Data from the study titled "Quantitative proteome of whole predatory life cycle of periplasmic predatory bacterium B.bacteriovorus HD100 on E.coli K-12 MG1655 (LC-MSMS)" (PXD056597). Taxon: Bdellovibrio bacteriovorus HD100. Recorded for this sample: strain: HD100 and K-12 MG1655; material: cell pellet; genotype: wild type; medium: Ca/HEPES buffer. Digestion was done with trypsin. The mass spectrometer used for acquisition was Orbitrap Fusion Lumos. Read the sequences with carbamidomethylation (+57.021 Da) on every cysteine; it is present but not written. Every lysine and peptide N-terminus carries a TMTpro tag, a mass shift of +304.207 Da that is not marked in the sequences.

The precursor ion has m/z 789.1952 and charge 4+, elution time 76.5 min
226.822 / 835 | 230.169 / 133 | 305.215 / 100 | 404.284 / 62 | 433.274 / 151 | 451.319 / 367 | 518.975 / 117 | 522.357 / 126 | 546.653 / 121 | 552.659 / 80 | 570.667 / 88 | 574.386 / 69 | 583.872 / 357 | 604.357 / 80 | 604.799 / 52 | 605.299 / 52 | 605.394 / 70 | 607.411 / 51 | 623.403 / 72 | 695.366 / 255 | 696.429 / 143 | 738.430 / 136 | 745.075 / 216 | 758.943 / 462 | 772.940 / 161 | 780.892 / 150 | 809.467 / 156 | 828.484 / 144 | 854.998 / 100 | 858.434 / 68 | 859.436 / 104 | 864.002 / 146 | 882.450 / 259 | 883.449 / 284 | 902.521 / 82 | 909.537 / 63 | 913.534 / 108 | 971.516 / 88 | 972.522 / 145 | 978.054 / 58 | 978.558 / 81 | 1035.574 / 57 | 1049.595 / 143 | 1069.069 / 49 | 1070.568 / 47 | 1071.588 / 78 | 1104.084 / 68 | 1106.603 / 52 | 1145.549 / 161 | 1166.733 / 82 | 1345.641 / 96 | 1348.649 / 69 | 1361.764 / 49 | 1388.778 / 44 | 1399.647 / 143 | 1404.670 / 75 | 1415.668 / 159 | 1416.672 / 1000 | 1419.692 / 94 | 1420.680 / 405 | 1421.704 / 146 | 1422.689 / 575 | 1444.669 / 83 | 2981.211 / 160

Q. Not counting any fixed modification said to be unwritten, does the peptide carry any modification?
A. Negative.

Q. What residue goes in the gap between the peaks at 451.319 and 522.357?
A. A residue mass of 71.037, that of alanine (A), matches the observed gap of 71.038.

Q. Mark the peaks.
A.
| m/z | ion |
|---|---|
| 451.319 | y(1) |
| 583.872 | b(5)²⁺ |
| 809.467 | y(5) |
| 864.002 | b(10)²⁺ |
| 828.484 | b(9)²⁺ |
| 696.429 | b(7)²⁺ |
| 738.430 | y(4) |
| 522.357 | y(2) |
| 913.534 | b(11)²⁺ |
| 854.998 | b(10)-H2O²⁺ |
| 305.215 | whole tag |
| 1166.733 | b(5) |
| 978.558 | b(12)²⁺ iso1 |
| 623.403 | y(3) |
| 605.394 | y(3)-H2O |
| 978.054 | b(12)²⁺ |

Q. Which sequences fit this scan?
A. KITSQPQYTAVENYIADTAK (high)
Apparently also in the isolation window: QFDYLVNSMR [z=2] - b(3) 695.366, b(4) 858.434, y(7) 882.450, b(5) 971.516